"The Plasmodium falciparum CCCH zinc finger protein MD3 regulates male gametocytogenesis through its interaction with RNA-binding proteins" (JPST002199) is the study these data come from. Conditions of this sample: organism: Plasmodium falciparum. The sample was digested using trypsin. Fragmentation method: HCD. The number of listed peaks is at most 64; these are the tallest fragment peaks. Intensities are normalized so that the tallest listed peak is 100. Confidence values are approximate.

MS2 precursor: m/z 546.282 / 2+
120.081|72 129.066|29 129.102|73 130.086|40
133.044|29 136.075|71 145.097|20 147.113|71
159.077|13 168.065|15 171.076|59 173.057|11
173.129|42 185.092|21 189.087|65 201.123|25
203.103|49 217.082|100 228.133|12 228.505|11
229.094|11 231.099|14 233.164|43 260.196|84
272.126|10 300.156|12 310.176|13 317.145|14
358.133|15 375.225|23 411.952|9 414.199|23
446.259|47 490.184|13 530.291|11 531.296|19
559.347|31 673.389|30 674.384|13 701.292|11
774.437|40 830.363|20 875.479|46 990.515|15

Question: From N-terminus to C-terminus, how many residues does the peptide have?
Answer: Residues: 10.

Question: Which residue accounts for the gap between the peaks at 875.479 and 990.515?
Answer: They sit 115.036 apart, and that matches aspartate (D) (residue mass 115.027).

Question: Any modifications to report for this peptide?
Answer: None.

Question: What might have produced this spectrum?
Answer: TDTTNIADIK
Estimated probability: 99%

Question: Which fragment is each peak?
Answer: {"129.102": "y1-H2O", "130.086": "y1-NH3", "147.113": "y1", "185.092": "internal TT-H2O", "189.087": "a2", "203.103": "internal TT", "217.082": "b2", "228.133": "internal NI", "260.196": "y2", "300.156": "internal IAD", "317.145": "internal TTN", "375.225": "y3", "414.199": "internal NIAD", "446.259": "y4", "559.347": "y5", "673.389": "y6", "774.437": "y7", "875.479": "y8", "990.515": "y9"}

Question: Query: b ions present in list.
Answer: b2.

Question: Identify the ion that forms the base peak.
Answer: m/z 217.082 = b2; the first 2 residues (TD), charge 1+.

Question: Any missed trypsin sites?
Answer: Zero missed sites.